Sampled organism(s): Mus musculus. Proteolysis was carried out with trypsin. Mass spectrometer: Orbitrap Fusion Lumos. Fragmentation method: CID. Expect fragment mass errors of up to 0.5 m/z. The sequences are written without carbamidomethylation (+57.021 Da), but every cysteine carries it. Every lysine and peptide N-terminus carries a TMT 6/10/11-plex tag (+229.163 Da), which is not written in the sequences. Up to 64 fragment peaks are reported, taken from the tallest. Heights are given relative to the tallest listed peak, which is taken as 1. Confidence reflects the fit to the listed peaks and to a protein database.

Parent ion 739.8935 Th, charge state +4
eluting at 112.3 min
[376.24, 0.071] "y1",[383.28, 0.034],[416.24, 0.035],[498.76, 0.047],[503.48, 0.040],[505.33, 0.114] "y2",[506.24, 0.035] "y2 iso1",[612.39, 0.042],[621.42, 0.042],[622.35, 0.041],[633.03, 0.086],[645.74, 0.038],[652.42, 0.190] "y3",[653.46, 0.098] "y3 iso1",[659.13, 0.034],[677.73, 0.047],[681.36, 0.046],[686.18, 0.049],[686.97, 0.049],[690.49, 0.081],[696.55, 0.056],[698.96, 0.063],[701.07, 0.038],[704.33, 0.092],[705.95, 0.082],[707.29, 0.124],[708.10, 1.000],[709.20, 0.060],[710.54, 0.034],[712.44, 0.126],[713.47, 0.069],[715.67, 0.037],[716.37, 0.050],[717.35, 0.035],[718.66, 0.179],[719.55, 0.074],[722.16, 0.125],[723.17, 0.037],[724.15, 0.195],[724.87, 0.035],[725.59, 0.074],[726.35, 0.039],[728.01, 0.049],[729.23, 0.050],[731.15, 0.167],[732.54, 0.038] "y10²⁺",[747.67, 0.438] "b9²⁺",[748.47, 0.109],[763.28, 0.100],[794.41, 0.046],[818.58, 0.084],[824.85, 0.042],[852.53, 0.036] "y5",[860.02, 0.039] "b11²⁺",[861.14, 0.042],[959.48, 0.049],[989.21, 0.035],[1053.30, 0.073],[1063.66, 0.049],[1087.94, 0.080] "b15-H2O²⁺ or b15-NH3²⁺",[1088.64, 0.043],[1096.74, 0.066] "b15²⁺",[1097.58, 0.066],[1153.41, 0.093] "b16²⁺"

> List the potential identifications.
NFSQTSELKPQQEESIM(+15.99)EK
P(correct): 99%

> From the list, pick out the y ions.
y1, y2, y3, y5 and y10.